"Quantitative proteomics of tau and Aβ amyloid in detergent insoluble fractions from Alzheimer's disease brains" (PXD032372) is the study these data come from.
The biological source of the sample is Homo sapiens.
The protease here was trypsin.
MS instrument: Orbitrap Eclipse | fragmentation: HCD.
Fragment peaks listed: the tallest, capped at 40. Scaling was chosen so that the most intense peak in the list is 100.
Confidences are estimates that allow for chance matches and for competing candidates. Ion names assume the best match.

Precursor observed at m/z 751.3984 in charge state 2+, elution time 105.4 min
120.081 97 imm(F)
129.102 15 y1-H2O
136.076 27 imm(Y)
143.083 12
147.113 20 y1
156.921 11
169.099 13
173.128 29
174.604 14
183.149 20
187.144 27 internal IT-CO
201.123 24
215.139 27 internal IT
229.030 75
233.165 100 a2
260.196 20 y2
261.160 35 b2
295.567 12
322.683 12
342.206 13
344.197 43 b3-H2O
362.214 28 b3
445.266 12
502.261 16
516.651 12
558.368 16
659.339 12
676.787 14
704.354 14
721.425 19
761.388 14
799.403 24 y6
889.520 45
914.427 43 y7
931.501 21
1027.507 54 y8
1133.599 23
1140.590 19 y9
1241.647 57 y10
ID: FITLIDNFYDLK
Est. probability: 0.99
Next best: none found
Modified residues: none
Chemical formula: C73H108N14O20
Theoretical neutral mass: 1500.7864 Da
Share of listed intensity explained: 58%
Backbone bonds with an ion: 7 of 11
Protein: AFG1-like ATPase (AFG1L, Q8WV93)
Order not fixed by the main ion series: F1-I2, N7-D10